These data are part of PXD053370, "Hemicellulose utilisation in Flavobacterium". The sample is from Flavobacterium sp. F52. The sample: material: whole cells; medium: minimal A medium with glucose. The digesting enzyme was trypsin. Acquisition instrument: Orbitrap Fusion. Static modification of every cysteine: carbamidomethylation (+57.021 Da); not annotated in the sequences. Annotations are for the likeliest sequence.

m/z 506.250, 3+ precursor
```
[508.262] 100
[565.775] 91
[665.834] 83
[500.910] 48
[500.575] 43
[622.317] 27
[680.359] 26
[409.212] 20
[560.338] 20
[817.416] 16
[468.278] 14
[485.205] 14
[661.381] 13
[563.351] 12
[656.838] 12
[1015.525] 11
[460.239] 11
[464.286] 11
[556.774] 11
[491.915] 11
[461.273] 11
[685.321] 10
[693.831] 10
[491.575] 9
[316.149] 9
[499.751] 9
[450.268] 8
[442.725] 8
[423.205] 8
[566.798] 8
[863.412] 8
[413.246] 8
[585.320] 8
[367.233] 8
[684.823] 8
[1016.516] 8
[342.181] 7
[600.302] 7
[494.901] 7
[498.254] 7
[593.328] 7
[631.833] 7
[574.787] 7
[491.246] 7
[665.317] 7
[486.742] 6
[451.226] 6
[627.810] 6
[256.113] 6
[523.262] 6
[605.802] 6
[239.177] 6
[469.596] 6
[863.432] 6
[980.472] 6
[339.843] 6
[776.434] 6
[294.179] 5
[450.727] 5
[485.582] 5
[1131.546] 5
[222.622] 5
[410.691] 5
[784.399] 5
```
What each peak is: y2 at 294.179; int(SID) at 316.149; y7++ at 409.212; y8-H2O++ at 450.727; y8-NH3++ at 451.226; y4 at 464.286; y9-NH3++ at 499.751; p-NH3+++ at 500.575; p-NH3+++ iso1 at 500.910; y9++ at 508.262; y10-H2O++ at 556.774; y10++ at 565.775; y5 at 593.328; y11++ at 622.317; y12++ at 665.834; y6 at 680.359; y7 at 817.416; y9 at 1015.525
Plausible peptides:
- WSIDPTHSEIGFK: almost certain
Chemical formula: C70H101N17O21 | Calculated monoisotopic mass: 1515.7358 Da | Matched intensity: 59% | Bond coverage: 9 of 12 | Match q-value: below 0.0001 | Order not fixed by the main ion series: P5-T6, I10-G11, F12-K13